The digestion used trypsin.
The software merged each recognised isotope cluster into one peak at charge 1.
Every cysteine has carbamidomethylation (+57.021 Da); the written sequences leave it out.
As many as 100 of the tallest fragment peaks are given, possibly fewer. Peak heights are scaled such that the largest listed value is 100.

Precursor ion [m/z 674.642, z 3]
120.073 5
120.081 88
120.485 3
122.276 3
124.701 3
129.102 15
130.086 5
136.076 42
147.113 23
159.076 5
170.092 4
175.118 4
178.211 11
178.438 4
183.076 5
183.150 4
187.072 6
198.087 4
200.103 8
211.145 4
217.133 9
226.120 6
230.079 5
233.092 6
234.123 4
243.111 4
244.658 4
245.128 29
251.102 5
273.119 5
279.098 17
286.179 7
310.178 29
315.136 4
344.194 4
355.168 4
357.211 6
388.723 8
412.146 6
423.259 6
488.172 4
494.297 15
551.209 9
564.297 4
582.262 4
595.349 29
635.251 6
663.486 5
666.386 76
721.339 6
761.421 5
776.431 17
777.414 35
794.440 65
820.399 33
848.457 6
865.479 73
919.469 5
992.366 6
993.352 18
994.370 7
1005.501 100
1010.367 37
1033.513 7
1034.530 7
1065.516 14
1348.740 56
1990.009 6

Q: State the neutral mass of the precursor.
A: Neutral mass: 2020.904 Da; formula: (m/z − 1.00728) × 3.

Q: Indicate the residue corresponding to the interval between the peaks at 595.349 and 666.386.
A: A residue mass of 71.037, that of alanine (A), matches the observed gap of 71.037.

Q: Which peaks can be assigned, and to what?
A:
- 120.081: Imm-F
- 666.386: y6
- 865.479: y8
- 794.440: y7
- 136.076: Imm-Y
- 1010.367: b9
- 777.414: y7-NH3
- 310.178: y2
- 595.349: y5
- 147.113: y1
- 993.352: b9-NH3
- 279.098: b2
- 776.431: y7-H2O
- 494.297: y4
- 129.102: y1-H2O
- 551.209: b5
- 388.723: y7-H2O²⁺
- 200.103: internal AQ
- 286.179: internal TAL
- 423.259: y3
- 848.457: y8-NH3
- 992.366: b9-H2O
- 357.211: internal ATAL
- 251.102: a2
- 273.119: internal SGQ
- 130.086: y1-NH3
- 230.079: internal DN

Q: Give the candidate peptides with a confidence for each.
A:
* YDSGQTEDNFAQATALYK (prob. 99%)

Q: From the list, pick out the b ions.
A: b2, b5 and b9.

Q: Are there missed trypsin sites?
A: Count: 0.

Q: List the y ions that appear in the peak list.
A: y1, y2, y3, y4, y5, y6, y7 and y8.

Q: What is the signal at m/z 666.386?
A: The peak at m/z 666.386 is assigned to y6, which represents the last 6 residues (ATALYK), charge 1+.